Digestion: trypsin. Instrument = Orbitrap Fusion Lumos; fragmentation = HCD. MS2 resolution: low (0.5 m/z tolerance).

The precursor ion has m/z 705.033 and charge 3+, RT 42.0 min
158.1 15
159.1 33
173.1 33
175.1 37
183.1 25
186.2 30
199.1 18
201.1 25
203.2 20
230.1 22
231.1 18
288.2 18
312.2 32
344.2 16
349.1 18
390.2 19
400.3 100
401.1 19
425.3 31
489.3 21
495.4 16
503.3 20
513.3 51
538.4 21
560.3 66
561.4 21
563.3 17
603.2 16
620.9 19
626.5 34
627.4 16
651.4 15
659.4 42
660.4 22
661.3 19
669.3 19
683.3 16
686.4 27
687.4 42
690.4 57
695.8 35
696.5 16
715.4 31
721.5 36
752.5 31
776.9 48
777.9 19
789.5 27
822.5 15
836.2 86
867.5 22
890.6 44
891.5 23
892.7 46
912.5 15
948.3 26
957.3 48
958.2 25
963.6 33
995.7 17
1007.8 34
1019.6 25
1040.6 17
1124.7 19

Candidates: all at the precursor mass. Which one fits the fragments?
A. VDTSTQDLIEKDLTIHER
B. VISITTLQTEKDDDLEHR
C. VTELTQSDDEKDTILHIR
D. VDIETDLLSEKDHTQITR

C. The b and y ion matches total 3 for A, 5 for B, 16 for C and 2 for D.

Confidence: firm
Explained peaks: 158.1 [y1-NH3] | 173.1 [a2] | 175.1 [y1] | 183.1 [b2-H2O] | 201.1 [b2] | 288.2 [y2] | 312.2 [b3-H2O] | 425.3 [y3] | 495.4 [b9++] | 538.4 [y4] | 563.3 [y9++] | 651.4 [y5] | 721.5 [y12++] | 752.5 [y6] | 836.2 [y14++] | 867.5 [y7] | 892.7 [y15++] | 957.3 [y16++] | 995.7 [y8] | 1007.8 [y17++] | 1124.7 [y9]